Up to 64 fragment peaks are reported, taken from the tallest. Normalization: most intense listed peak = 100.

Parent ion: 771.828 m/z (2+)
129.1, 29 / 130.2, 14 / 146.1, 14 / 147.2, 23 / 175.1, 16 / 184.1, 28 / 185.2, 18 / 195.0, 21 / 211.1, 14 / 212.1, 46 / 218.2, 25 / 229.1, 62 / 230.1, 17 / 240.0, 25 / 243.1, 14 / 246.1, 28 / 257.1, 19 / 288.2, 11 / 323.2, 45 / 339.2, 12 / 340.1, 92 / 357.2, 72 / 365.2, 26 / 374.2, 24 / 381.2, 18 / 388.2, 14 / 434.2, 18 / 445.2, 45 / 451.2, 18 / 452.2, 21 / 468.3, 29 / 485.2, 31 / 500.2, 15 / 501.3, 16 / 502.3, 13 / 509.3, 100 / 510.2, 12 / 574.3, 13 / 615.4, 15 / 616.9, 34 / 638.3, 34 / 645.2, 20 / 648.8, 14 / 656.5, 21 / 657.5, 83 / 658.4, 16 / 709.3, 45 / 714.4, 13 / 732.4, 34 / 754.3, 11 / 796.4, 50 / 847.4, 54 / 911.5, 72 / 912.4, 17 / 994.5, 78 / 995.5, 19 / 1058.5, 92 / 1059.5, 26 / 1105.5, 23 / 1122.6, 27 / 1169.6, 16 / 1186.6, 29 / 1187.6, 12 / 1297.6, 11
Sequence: NNQQFDSAEGSM(ox)AK - confident, 99%
Modifications: oxidation on M12
Explained intensity: 52%
Bonds covered: 12 of 13
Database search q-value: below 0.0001
Source protein: Acyl-CoA dehydrogenase (MSMEG_0531, A0QPV4)
Observed mass: 1541.641 Da
Order taken from the database: none
Fragment matches:
147.2  y1
218.2  y2
365.2  y3
452.2  y4
509.3  y5
638.3  y6
709.3  y7
796.4  y8
911.5  y9
1058.5  y10
1186.6  y11
229.1  b2
357.2  b3
485.2  b4
129.1  y1-H2O
434.2  y4-H2O
211.1  b2-H2O
212.1  b2-NH3
339.2  b3-H2O
340.1  b3-NH3
468.3  b4-NH3
615.4  b5-NH3
510.2  y5 iso1
912.4  y9 iso1
1059.5  y10 iso1
1187.6  y11 iso1

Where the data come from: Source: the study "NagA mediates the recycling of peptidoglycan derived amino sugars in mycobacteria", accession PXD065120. The sample material stems from Mycolicibacterium smegmatis. Recorded for this sample: material: whole cells; medium: Middlebrook 7H9; time: mid-exponential phase (OD600 0.8); genotype: wild type. Enzyme used for proteolysis: trypsin. The instrument used was Orbitrap Fusion. Expect fragment mass errors of up to 0.5 m/z.